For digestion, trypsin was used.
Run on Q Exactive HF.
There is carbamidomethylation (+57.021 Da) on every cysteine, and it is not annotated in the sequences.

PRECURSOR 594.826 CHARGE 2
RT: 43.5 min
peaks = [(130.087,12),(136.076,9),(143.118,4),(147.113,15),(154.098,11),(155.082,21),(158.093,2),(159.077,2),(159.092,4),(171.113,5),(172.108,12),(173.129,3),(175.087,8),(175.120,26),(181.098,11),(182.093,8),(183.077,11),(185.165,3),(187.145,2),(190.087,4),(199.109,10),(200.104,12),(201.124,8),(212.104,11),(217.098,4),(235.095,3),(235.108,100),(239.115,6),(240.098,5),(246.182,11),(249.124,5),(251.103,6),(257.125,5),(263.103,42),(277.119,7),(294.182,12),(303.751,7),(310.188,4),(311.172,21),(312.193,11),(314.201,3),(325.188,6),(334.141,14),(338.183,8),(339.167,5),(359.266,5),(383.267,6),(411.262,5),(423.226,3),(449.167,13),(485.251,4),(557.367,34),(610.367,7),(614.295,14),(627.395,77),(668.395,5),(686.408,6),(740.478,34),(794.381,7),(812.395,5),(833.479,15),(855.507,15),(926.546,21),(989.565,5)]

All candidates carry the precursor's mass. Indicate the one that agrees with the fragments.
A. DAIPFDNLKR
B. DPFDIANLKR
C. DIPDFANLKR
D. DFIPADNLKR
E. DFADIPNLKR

The answer is DFADIPNLKR, option E.

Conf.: high, 99%
Peak assignments: 158.093 (y1-NH3), 175.120 (y1), 212.104 (int(PN)), 235.108 (a2), 263.103 (b2), 314.201 (y5^2), 325.188 (int(IPN)), 334.141 (b3), 449.167 (b4), 610.367 (y5-NH3), 627.395 (y5), 740.478 (y6), 855.507 (y7), 926.546 (y8)